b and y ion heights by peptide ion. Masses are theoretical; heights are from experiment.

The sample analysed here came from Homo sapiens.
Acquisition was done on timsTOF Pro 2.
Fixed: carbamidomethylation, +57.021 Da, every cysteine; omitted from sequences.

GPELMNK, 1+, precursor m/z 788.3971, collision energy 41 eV
284.124|14% [b3]
505.280|100% [y4]
634.323|15% [y5]
642.292|27% [b6]
731.376|27% [y6]

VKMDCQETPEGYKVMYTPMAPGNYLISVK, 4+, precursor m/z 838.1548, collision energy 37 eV
333.213|12% [y3]
446.189|18% [b7(2+)]
474.238|28% [b4]
495.785|100% [y9(2+)]
496.712|17% [b8(2+)]
531.303|14% [y10(2+)]
559.381|13% [y5]
609.760|11% [b10(2+)]
634.269|3% [b5]
638.271|14% [b11(2+)]
645.350|15% [y12(2+)]
722.445|3% [y6]
762.327|15% [b6]
836.488|3% [y7]
891.370|15% [b7]
893.509|3% [y8]
898.904|4% [b15(2+)]
980.436|7% [b16(2+)]
990.562|23% [y9]
992.418|16% [b8]
1030.960|7% [b17(2+)]
1061.599|7% [y10]
1131.071|12% [y20(2+)]
1145.007|15% [b19(2+)]
1179.597|12% [y21(2+)]
1180.525|28% [b20(2+)]
1192.639|3% [y11]
1218.513|11% [b10]
1230.121|7% [y22(2+)]
1289.692|3% [y12]
1358.672|7% [y24(2+)]
1438.598|8% [b12]

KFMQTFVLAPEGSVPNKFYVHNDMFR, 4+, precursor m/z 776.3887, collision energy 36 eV
392.197|56% [b6(2+)]
441.731|73% [b7(2+)]
453.228|39% [y3]
498.273|41% [b8(2+)]
533.791|81% [b9(2+)]
535.270|42% [b4]
541.248|92% [y8(2+)]
636.317|34% [b5]
675.350|52% [b12(2+)]
678.830|34% [y10(2+)]
682.298|47% [y5]
718.866|49% [b13(2+)]
735.851|98% [y11(2+)]
783.386|100% [b6]
784.377|64% [y12(2+)]
819.357|74% [y6]
833.912|32% [y13(2+)]
877.428|56% [y14(2+)]
882.454|54% [b7]
905.938|23% [y15(2+)]
918.425|53% [y7]
970.460|15% [y16(2+)]
995.538|13% [b8]
1018.986|99% [y17(2+)]
1054.505|46% [y18(2+)]
1066.575|58% [b9]
1081.488|25% [y8]
1111.047|68% [y19(2+)]
1228.557|54% [y9]
1234.115|27% [y21(2+)]
1268.146|12% [b22(2+)]
1292.671|48% [b11]
1356.652|11% [y10]
1436.724|12% [b13]
1567.747|42% [y12]

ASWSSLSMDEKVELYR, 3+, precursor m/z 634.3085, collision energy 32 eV
451.266|45% [y3]
526.275|36% [y8(2+)]
580.309|64% [y4]
591.795|100% [y9(2+)]
635.311|39% [y10(2+)]
679.377|50% [y5]
691.853|50% [y11(2+)]
735.369|76% [y12(2+)]
778.885|95% [y13(2+)]
807.472|21% [y6]
915.441|51% [y15(2+)]
936.515|20% [y7]
1051.542|66% [y8]
1182.582|20% [y9]
1222.541|14% [b11]
1269.614|44% [y10]
1382.698|30% [y11]